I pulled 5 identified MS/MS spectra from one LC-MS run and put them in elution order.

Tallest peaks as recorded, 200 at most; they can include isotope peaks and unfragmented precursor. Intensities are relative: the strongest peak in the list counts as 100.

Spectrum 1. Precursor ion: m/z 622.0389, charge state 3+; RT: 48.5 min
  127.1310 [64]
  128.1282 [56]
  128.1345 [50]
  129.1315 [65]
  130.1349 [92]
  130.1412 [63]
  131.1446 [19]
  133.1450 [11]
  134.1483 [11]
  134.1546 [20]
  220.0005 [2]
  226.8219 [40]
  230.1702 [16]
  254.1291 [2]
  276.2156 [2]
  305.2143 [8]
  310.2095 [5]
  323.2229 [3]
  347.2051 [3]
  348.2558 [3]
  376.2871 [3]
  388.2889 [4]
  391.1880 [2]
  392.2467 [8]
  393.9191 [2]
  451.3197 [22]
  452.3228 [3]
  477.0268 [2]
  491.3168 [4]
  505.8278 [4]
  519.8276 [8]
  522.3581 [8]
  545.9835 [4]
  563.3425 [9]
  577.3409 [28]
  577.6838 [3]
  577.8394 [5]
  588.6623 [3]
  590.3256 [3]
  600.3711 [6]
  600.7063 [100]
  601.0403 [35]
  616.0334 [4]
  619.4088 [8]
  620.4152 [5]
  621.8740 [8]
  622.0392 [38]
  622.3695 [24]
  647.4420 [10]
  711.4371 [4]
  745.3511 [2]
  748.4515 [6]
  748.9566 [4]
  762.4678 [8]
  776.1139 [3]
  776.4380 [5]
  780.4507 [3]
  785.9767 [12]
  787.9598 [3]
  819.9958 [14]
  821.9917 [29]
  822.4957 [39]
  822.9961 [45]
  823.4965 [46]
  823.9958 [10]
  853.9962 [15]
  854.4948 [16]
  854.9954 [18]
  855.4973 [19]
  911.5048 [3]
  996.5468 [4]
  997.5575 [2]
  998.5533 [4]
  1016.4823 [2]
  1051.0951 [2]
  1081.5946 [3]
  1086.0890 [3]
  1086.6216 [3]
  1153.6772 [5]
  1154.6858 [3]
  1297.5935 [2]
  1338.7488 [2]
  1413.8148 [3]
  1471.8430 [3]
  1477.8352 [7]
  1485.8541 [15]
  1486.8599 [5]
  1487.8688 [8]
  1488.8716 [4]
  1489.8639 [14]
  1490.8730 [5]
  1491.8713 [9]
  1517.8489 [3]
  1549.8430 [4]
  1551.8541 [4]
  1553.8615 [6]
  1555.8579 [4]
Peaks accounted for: y1 (451.3197), y3 (711.4371), b1 (392.2467), b2 (491.3168), b4^2 (519.8276), b5 (1153.6772), b5^2 (577.3409), b7 (1413.8148), y3-CH4SO (647.4420), y4-CH4SO (762.4678), precursor-CH4SO^3 (600.7063), precursor-H2O^3 (616.0334), precursor^3 (622.0392), intact tag (305.2143), tag reporter (127.1310), tag reporter (128.1282), tag reporter (128.1345), tag reporter (129.1315), tag reporter (130.1349), tag reporter (130.1412), tag reporter (131.1446), tag reporter (133.1450), tag reporter (134.1483), tag reporter (134.1546), y1 13C (452.3228), b5^2 13C (577.8394), precursor-CH4SO^3 13C (601.0403), precursor^3 13C (622.3695), b5 13C (1154.6858)
Sequence: (tmtpro)-SVK(tmtpro)DDM(ox)LK(tmtpro) (0.90)
Mods: a TMTpro tag on the N-terminus, a TMTpro tag on K3, oxidation on M6 and a TMTpro tag on K8 | Monoisotopic mass: 1863.0957 Da | Cleavages seen: 5 of 7 | Precursor neutral mass: 1863.095 Da | Order taken from the database: K3-D4, M6-L7

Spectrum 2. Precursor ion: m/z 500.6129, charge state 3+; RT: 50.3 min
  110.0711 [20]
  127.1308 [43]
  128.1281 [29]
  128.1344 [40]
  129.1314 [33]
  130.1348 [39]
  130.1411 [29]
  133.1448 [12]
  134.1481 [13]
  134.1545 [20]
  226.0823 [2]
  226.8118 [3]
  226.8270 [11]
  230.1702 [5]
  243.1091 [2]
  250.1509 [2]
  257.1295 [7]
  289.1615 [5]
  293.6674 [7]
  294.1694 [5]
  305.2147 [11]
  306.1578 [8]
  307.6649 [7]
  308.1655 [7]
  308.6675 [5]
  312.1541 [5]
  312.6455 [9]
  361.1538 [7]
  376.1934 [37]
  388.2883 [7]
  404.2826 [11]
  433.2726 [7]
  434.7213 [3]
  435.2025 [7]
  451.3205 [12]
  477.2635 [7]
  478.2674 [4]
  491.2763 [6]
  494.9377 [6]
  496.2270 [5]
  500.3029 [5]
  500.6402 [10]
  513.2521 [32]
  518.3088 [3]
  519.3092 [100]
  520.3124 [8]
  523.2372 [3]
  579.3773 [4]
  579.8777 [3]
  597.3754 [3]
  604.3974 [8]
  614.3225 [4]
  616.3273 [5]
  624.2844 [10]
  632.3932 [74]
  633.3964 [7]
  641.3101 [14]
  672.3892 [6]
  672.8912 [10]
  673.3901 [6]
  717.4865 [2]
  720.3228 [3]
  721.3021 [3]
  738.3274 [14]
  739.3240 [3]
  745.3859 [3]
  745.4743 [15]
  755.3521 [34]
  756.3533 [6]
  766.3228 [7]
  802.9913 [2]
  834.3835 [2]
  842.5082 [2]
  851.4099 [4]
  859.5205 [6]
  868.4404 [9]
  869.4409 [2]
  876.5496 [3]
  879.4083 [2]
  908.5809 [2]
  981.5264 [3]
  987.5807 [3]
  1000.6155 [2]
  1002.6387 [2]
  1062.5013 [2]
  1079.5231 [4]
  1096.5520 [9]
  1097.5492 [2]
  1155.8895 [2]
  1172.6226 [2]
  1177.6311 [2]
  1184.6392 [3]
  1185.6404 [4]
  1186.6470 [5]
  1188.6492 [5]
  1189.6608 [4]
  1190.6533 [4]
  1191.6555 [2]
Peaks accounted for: y2 (289.1615), y3 (376.1934), y4 (513.2521), y4^2 (257.1295), y5 (641.3101), y6 (755.3521), y7 (868.4404), y7^2 (434.7213), y8 (981.5264), y9 (1096.5520), b1 (404.2826), b2 (519.3092), b3 (632.3932), b4 (745.4743), b5 (859.5205), b6 (987.5807), y4-NH3 (496.2270), y5-NH3 (624.2844), y5-H2O^2 (312.1541), y5-NH3^2 (312.6455), y6-NH3 (738.3274), y7-NH3 (851.4099), y9-NH3 (1079.5231), a3 (604.3974), a4 (717.4865), precursor-NH3^3 (494.9377), internal NQ (243.1091), immonium H (110.0711), intact tag (305.2147), tag reporter (127.1308), tag reporter (128.1281), tag reporter (128.1344), tag reporter (129.1314), tag reporter (130.1348), tag reporter (130.1411), tag reporter (133.1448), tag reporter (134.1481), tag reporter (134.1545), b2 13C (520.3124), b3 13C (633.3964), y6-NH3 13C (739.3240), y6 13C (756.3533), y7 13C (869.4409), y9 13C (1097.5492)
Sequence: (tmtpro)-VDLLNQHSNR (0.99)
Mods: a TMTpro tag on the N-terminus | Monoisotopic mass: 1498.8177 Da | Cleavages seen: 8 of 9 | Precursor neutral mass: 1498.817 Da | Order taken from the database: N9-R10

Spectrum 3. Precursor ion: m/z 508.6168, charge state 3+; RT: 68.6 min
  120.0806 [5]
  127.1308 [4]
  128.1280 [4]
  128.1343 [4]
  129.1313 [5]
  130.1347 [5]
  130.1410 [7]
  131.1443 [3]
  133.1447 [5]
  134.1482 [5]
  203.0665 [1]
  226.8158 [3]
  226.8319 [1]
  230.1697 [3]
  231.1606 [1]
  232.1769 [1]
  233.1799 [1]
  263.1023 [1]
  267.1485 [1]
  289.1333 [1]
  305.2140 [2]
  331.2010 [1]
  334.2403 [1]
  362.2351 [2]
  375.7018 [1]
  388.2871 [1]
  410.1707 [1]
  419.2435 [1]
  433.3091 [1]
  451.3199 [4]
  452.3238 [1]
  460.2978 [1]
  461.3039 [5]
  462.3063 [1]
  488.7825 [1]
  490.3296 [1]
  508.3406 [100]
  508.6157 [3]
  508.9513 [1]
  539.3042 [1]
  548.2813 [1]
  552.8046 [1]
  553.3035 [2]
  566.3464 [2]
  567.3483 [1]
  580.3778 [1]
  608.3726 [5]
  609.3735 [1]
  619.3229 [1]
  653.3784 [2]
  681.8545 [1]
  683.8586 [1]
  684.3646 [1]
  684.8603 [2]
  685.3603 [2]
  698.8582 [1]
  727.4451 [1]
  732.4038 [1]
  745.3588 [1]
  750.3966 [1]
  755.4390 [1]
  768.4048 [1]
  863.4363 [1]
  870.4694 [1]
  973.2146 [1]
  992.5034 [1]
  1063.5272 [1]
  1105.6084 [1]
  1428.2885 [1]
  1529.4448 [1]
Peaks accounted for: y3 (419.2435), y4 (548.2813), y5 (619.3229), y6 (732.4038), y7 (863.4363), y8 (992.5034), y9 (1063.5272), b1^2 (231.1606), b3^2 (331.2010), b6^2 (488.7825), b7 (1105.6084), b7^2 (553.3035), y2-NH3 (289.1333), precursor^3 (508.6157), intact tag (305.2140), tag reporter (127.1308), tag reporter (128.1280), tag reporter (128.1343), tag reporter (129.1313), tag reporter (130.1347), tag reporter (130.1410), tag reporter (131.1443), tag reporter (133.1447), tag reporter (134.1482), precursor^3 13C (508.9513)
Sequence: (tmtpro)-RAEMLAELMR (0.90)
Mods: a TMTpro tag on the N-terminus | Monoisotopic mass: 1522.8284 Da | Cleavages seen: 7 of 9 | Precursor neutral mass: 1522.829 Da | Order taken from the database: L8-R10

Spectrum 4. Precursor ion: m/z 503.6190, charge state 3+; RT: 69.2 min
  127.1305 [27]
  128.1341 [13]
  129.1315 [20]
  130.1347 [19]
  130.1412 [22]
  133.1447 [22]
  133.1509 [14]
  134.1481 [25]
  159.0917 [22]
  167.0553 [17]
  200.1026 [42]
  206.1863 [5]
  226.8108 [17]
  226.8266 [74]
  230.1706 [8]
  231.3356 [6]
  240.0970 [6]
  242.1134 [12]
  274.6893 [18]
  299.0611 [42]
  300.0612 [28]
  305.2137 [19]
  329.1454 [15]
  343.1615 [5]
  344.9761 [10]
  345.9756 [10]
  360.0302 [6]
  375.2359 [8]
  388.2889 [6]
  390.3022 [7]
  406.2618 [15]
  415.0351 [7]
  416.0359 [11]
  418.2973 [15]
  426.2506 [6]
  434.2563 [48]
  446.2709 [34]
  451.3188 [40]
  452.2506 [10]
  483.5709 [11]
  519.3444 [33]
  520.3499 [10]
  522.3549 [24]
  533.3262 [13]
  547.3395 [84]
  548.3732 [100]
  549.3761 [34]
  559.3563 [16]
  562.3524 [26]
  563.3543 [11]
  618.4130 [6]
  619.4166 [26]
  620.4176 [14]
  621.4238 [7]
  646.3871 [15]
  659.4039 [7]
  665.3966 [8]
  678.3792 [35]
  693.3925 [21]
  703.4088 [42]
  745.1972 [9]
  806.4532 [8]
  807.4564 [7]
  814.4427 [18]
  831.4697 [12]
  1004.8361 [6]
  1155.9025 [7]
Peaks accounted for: y3 (375.2359), y4 (446.2709), y5 (559.3563), y6 (646.3871), y7 (703.4088), y8 (831.4697), b1 (434.2563), b2 (547.3395), b3 (678.3792), y8-NH3 (814.4427), a1 (406.2618), a2 (519.3444), intact tag (305.2137), tag reporter (127.1305), tag reporter (128.1341), tag reporter (129.1315), tag reporter (130.1347), tag reporter (130.1412), tag reporter (133.1447), tag reporter (133.1509), tag reporter (134.1481), a2 13C (520.3499)
Sequence: (tmtpro)-ELMQGSLASLR (0.99)
Mods: a TMTpro tag on the N-terminus | Monoisotopic mass: 1507.8353 Da | Cleavages seen: 8 of 10 | Precursor neutral mass: 1507.835 Da | Order taken from the database: S9-R11

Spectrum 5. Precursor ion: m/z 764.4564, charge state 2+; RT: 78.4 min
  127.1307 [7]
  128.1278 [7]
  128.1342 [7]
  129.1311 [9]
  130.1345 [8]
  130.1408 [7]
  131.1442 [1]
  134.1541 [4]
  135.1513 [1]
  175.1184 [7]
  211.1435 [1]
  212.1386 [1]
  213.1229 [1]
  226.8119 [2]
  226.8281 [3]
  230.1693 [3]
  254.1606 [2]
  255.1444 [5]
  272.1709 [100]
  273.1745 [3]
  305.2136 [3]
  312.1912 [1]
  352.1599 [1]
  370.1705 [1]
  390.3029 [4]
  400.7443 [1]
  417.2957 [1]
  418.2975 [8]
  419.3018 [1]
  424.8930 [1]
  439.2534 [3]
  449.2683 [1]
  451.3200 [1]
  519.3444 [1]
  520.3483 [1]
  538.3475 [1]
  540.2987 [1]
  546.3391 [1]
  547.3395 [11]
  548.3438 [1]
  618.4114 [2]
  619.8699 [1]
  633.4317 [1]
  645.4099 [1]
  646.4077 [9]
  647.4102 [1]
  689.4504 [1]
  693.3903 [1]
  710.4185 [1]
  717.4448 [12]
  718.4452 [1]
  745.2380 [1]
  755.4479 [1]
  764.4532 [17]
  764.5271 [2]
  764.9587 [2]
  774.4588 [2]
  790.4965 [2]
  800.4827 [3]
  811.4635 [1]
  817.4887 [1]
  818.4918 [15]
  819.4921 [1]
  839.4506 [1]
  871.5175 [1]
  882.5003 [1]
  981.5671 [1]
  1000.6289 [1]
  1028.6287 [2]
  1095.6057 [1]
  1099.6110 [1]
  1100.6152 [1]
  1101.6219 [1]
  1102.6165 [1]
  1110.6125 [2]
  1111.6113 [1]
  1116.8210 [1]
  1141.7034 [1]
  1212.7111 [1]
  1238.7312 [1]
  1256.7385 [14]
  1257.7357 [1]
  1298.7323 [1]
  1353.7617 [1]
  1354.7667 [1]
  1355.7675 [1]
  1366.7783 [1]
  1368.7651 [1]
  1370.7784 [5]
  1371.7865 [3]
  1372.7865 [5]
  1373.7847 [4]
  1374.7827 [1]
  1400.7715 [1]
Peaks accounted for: y1 (175.1184), y2 (272.1709), y6 (710.4185), y7 (811.4635), y8 (882.5003), y9 (981.5671), y10 (1110.6125), b1 (418.2975), b2 (547.3395), b3 (646.4077), b4 (717.4448), b5 (818.4918), b7 (1028.6287), b8 (1141.7034), b9 (1256.7385), y2-H2O (254.1606), y2-NH3 (255.1444), y3-NH3 (370.1705), y6-NH3 (693.3903), b5-H2O (800.4827), b9-H2O (1238.7312), a1 (390.3029), a2 (519.3444), a3 (618.4114), a4 (689.4504), a5 (790.4965), a7 (1000.6289), precursor-H2O^2 (755.4479), precursor^2 (764.4532), internal PL (211.1435), internal TPL (312.1912), internal PLLD (439.2534), intact tag (305.2136), tag reporter (127.1307), tag reporter (128.1278), tag reporter (128.1342), tag reporter (129.1311), tag reporter (130.1345), tag reporter (130.1408), tag reporter (131.1442), tag reporter (134.1541), tag reporter (135.1513), y2 13C (273.1745), b1 13C (419.3018), b2 13C (548.3438), b3 13C (647.4102), b4 13C (718.4452), precursor^2 13C (764.9587), b5 13C (819.4921), y10 13C (1111.6113), b9 13C (1257.7357)
Sequence: (tmtpro)-IEVATPLLDPR (0.99)
Mods: a TMTpro tag on the N-terminus | Monoisotopic mass: 1526.8993 Da | Cleavages seen: 9 of 10 | Precursor neutral mass: 1526.898 Da | Order taken from the database: P6-L7

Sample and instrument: Digested with trypsin. Tandem mass spectra were obtained on Orbitrap Fusion Lumos.